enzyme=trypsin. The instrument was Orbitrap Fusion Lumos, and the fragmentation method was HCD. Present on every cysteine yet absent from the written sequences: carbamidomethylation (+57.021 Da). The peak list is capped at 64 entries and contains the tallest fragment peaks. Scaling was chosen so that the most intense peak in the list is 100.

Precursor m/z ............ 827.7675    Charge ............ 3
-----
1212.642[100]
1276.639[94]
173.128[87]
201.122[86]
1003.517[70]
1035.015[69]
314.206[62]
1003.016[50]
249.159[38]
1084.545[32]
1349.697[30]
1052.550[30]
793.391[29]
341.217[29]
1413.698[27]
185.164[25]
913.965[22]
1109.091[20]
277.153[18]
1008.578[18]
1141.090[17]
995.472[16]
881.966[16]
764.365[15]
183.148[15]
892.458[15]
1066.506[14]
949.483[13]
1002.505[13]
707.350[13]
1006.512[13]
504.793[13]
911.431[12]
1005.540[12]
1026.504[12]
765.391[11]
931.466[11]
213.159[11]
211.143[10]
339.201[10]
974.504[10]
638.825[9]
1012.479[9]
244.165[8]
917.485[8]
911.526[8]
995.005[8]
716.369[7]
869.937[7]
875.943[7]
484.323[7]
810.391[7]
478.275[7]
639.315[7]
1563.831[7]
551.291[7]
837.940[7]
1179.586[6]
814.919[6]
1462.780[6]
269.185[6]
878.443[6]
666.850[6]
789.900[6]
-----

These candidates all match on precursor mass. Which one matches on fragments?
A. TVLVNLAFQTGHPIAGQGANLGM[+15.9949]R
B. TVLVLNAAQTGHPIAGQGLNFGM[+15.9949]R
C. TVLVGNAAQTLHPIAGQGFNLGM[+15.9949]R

C; TVLVGNAAQTLHPIAGQGFNLGM[+15.9949]R. Matching b and y ions: 5 for A, 13 for B and 17 for C.

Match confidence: 0.99
Assigned peaks:
173.13 a2
183.15 internal-PI-CO
185.16 internal-VL-CO
201.12 b2
211.14 internal-PI
213.16 internal-VL
314.21 b3
339.20 internal-PIAG
638.83 y12^2
707.35 y13^2
810.39 y7
869.94 y16-NH3^2
878.44 y16^2
881.97 y17-CH4SO^2
913.97 y17^2
917.49 y18-CH4SO^2
931.47 y9-CH4SO
949.48 y18^2
974.50 y19-CH4SO^2
995.47 y9
1002.51 y10-CH4SO
1003.02 y20-CH4SO^2
1003.52 y20-CH4SO^2 isotope
1006.51 y19^2
1026.50 y20-NH3^2
1035.02 y20^2
1052.55 y21-CH4SO^2
1066.51 y10
1084.55 y21^2
1109.09 y22-CH4SO^2
1141.09 y22^2
1179.59 y11
1212.64 y12-CH4SO
1276.64 y12
1349.70 y13-CH4SO
1413.70 y13
1462.78 y14-CH4SO
1563.83 y15-CH4SO